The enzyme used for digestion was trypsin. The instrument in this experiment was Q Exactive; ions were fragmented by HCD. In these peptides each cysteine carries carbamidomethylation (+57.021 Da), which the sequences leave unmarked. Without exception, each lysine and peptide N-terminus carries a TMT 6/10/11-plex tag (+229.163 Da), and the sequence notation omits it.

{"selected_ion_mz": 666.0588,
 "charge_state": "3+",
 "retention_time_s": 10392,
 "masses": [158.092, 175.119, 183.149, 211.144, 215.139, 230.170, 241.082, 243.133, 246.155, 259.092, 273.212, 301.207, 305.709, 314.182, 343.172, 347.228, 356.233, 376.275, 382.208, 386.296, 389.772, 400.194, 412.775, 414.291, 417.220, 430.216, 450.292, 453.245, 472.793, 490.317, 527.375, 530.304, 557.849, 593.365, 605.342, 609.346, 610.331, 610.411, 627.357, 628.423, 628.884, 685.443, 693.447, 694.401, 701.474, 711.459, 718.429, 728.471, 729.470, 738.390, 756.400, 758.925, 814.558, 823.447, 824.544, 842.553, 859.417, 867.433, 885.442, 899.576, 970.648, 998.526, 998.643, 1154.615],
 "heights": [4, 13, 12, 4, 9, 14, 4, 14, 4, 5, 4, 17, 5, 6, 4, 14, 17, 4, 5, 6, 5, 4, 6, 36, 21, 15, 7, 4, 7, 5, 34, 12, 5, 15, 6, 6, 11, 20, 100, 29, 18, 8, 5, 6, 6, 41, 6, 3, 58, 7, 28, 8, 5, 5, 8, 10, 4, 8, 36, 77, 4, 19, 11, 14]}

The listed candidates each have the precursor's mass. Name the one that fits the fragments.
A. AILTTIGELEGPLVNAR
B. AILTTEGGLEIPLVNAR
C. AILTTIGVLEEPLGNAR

It is C, AILTTIGVLEEPLGNAR.

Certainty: 99%
Peak assignments: y1-NH3+ 158.092 | y1+ 175.119 | int(PL-CO) 183.149 | int(PL) 211.144 | int(LT) 215.139 | intact tag 230.170 | int(EE-H2O) 241.082 | int(LE) 243.133 | y2+ 246.155 | int(EE) 259.092 | a1+ 273.212 | b1+ 301.207 | y6++ 314.182 | y3-NH3+ 343.172 | int(PLGN) 382.208 | a2+ 386.296 | y4-NH3+ 400.194 | b2+ 414.291 | y4+ 417.220 | int(PLGNA) 453.245 | b3+ 527.375 | y5+ 530.304 | y6-NH3+ 610.331 | b4-H2O+ 610.411 | y6+ 627.357 | b4+ 628.423 | a5+ 701.474 | b5-H2O+ 711.459 | b5+ 729.470 | y7-H2O+ 738.390 | y7+ 756.400 | a6+ 814.558 | b6-H2O+ 824.544 | b6+ 842.553 | y8-H2O+ 867.433 | y8+ 885.442 | b7+ 899.576 | a8+ 970.648 | y9+ 998.526 | b8+ 998.643 | y11+ 1154.615